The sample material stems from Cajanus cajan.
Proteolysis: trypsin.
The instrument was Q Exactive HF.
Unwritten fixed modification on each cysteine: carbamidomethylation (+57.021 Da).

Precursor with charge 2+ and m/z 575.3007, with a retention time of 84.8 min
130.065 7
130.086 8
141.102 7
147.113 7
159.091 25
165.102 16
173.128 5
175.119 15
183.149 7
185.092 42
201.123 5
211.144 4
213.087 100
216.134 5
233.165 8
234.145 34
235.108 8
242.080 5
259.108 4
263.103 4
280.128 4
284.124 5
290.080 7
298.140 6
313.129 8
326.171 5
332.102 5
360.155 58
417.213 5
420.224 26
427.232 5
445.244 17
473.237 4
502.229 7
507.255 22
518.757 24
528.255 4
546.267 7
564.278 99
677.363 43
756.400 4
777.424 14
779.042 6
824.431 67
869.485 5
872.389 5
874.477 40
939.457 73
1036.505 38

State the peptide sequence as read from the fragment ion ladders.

Precursor neutral mass is 1148.587 Da (m/z 575.3007, charge state 2+).

We read the y series from the C-terminus, starting from water plus a proton (19.018):
y1 147.113: +128.095 = K
y2 234.145: +87.032 = S
y3 420.224: +186.079 = W
y4 507.255: +87.031 = S
y5 564.278: +57.023 = G
y6 677.363: +113.085 = L/I
y7 824.431: +147.068 = F
y8 939.457: +115.026 = D
y9 1036.505: +97.048 = P
What is left from the last y ion to MH+: 113.09 = L/I

b series | from N-terminus | start H+ (1.007):
b2 211.144: +210.137 = a gap consistent with L/I + P
b3 326.171: +115.027 = D
b4 473.237: +147.066 = F

Calculated mass 1148.587 Da; matched peptide IPDFIGSWSK. Telling L from I takes more than these masses.

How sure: secure
Annotation: 130.086 y1-NH3, 147.113 y1, 159.091 Imm-W, 183.149 a2, 185.092 int(PD-CO), 211.144 b2, 213.087 int(PD), 216.134 y2-H2O, 234.145 y2, 235.108 int(DF-CO), 263.103 int(DF), 326.171 b3, 360.155 int(PDF), 420.224 y3, 445.244 a4, 473.237 b4, 507.255 y4, 518.757 y9(2+), 546.267 y5-H2O, 564.278 y5, 677.363 y6, 824.431 y7, 939.457 y8, 1036.505 y9